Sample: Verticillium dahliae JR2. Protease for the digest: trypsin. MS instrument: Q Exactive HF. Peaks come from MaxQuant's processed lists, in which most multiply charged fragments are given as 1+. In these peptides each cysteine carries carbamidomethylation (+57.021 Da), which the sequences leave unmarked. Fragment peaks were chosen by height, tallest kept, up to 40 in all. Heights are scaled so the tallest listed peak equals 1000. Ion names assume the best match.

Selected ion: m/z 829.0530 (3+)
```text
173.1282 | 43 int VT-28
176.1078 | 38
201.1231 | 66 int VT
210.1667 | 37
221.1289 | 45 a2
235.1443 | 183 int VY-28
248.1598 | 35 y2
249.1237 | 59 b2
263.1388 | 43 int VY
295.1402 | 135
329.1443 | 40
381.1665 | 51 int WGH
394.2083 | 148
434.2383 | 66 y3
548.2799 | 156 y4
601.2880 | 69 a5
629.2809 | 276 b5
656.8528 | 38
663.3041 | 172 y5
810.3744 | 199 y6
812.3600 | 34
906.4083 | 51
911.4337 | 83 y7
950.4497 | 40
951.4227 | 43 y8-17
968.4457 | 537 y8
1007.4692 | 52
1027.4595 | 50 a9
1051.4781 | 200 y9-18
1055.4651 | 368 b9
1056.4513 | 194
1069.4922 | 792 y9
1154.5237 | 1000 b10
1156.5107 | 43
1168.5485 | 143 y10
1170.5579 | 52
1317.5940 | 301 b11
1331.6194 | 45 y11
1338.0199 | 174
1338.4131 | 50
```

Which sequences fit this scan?
FTWGHPAEEVYVTGTFDNWTK (very strong)

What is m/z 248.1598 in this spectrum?
The peak at m/z 248.1598 is the ion y2, which here means the last 2 residues (TK), charge 1+.

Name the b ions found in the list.
b2, b5, b9, b10 and b11.

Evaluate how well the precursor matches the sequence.
The expected m/z is 829.0535, making the error -0.6 ppm.